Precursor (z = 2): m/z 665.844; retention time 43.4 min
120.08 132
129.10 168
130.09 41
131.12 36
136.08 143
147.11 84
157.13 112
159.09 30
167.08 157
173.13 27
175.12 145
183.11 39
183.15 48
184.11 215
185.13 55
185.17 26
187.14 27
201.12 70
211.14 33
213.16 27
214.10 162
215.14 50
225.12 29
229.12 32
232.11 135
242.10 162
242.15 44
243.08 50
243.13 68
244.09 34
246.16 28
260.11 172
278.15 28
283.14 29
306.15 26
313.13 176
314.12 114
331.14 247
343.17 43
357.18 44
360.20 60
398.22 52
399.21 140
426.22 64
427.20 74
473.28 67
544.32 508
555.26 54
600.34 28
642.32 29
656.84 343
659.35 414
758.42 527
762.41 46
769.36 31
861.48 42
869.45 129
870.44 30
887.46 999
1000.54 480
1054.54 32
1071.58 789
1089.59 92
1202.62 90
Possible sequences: {"QMAIEVDALNAR": "99%"}
Modified residues: none | Chemical formula: C55H95N17O19S | Intensity explained: 76% | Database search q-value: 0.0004 | Precursor neutral mass: 1329.673 Da
Annotation: 175.12 -> y1, 246.16 -> y2, 360.20 -> y3, 473.28 -> y4, 544.32 -> y5, 659.35 -> y6, 758.42 -> y7, 887.46 -> y8, 1000.54 -> y9, 1071.58 -> y10, 1202.62 -> y11, 260.11 -> b2, 331.14 -> b3, 343.17 -> y3-NH3, 642.32 -> y6-NH3, 869.45 -> y8-H2O, 870.44 -> y8-NH3, 242.10 -> b2-H2O, 243.08 -> b2-NH3, 313.13 -> b3-H2O, 314.12 -> b3-NH3, 426.22 -> b4-H2O, 427.20 -> b4-NH3, 555.26 -> b5-H2O, 769.36 -> b7-H2O, 232.11 -> a2, 656.84 -> precursor-H2O++, 157.13 -> int. AI-CO, 185.13 -> int. AI, 201.12 -> int. EV-CO, 215.14 -> int. IE-CO, 225.12 -> int. IE-H2O, 229.12 -> int. EV, 243.13 -> int. IE

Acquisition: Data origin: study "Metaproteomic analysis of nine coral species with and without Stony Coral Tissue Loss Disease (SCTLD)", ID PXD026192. Sample conditions: organism: Pseudodiploria strigosa; material: coral nubbin (tissue with skeleton). The digest was prepared with trypsin. Data acquired on Orbitrap Fusion Lumos.